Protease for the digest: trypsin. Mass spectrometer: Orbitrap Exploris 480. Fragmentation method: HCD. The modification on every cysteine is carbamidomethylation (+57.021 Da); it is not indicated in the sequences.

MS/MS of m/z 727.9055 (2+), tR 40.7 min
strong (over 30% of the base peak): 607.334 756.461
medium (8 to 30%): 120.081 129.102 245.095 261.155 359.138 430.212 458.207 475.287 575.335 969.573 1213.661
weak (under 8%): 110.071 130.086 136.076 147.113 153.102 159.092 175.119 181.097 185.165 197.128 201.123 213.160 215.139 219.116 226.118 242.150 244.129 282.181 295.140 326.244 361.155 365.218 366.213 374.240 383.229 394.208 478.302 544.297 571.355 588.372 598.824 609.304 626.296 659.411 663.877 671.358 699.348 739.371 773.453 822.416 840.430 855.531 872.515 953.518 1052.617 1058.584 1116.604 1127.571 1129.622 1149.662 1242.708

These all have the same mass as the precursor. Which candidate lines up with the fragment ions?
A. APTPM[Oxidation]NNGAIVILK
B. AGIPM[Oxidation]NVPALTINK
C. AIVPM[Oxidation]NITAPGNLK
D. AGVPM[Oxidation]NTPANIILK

B (AGIPM[Oxidation]NVPALTINK). Matched b and y ions by option: 1 for A, 15 for B, 2 for C and 2 for D.

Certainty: firm, 99%
Fragment matches:
607.33  y11 2+
756.46  y7
458.21  internal-PM[Oxidation]NV
245.10  internal-PM[Oxidation]
969.57  y9
261.16  y2
1213.66  y11
129.10  y1-H2O
575.34  y11-CH4SO 2+
359.14  internal-PM[Oxidation]N
475.29  y4
147.11  y1
1116.60  y10
1149.66  y11-CH4SO
855.53  y8
374.24  y3
242.15  b3
598.82  y11-NH3 2+
244.13  y2-NH3
361.16  internal-M[Oxidation]NV
588.37  y5
215.14  internal-LT
130.09  y1-NH3
699.35  b7
626.30  internal-PM[Oxidation]NVPA
659.41  y6
383.23  internal-PALT
282.18  internal-PAL
197.13  internal-VP
663.88  y12 2+
1052.62  y10-CH4SO
671.36  a7